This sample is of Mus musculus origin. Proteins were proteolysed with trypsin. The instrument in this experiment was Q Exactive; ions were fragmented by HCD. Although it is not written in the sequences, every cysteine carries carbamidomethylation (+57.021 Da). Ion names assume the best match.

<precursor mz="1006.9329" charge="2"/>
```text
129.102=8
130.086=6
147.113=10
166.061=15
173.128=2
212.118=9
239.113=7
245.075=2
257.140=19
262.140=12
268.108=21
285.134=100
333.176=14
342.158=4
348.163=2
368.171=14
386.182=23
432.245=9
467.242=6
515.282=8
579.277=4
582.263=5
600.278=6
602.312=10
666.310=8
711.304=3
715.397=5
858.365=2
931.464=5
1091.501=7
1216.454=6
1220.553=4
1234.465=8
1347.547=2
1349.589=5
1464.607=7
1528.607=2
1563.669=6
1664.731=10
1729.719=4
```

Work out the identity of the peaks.
y1 +K 147.113, y2 +D 262.140, y3 +A 333.176, y4 +V 432.245, y5 +M[Oxidation] 579.277, y6 +S 666.310, y13 1528.607, b2 +FH 285.134, b3 +T 386.182, b5 +VD 600.278, b7 +EE 858.365, b10 +CSE 1234.465, b11 +L 1347.547, y1-H2O 129.102, y1-NH3 130.086, y5-CH4SO 515.282, y6-CH4SO 602.312, y7-CH4SO 715.397, y10-CH4SO 1091.501, y12-CH4SO 1349.589, y13-CH4SO 1464.607, y15-CH4SO 1664.731, b3-H2O 368.171, b4-H2O 467.242, b5-H2O 582.263, b6-H2O 711.304, b10-H2O 1216.454, a2 257.140, internal HT 239.113, internal DE 245.075

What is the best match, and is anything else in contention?
#1 FHTVDEECSELSM[Oxidation]VADK, probability 99%

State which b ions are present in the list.
b2, b3, b5, b7, b10 and b11.

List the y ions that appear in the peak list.
y1, y2, y3, y4, y5, y6 and y13.